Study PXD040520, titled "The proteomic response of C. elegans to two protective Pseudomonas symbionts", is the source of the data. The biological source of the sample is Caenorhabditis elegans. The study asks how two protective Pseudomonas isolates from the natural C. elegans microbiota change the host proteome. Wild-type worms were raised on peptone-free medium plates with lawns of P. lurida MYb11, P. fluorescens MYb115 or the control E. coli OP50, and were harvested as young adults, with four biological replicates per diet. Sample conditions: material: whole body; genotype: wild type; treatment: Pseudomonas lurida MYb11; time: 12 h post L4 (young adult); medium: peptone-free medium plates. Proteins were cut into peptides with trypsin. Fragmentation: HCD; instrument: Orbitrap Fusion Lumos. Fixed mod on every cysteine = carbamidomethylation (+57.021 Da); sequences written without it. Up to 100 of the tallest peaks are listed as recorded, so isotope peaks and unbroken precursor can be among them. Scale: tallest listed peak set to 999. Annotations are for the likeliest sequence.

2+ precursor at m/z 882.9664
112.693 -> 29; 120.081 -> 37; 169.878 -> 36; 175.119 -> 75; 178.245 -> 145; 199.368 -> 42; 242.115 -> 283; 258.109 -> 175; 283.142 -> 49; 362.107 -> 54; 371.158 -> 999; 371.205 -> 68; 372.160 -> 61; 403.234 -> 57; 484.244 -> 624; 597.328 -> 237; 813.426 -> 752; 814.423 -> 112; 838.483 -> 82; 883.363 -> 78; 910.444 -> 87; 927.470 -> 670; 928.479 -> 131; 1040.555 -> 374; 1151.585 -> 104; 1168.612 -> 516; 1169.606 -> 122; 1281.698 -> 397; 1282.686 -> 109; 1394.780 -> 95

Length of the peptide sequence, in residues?
The peptide has 15 residues.

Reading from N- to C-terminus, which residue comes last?
Arginine (R)

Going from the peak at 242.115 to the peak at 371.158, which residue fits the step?
Gap 129.043: glutamate (E), residue mass 129.043.

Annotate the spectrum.
175.119 is y1, 242.115 is b2, 258.109 is int QE, 283.142 is int PGQ, 371.158 is b3, 372.160 is b3 iso1, 403.234 is y3, 484.244 is b4, 597.328 is b5, 813.426 is y7, 814.423 is y7 iso1, 910.444 is y8-NH3, 927.470 is y8, 928.479 is y8 iso1, 1040.555 is y9, 1151.585 is y10-NH3, 1168.612 is y10, 1169.606 is y10 iso1, 1281.698 is y11, 1394.780 is y12

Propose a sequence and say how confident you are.
[+42.0106]-AQELIQLNPGQQVER (near certain, 99%)

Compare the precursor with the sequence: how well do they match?
theoretical_mz=882.9656; error=+0.9 ppm.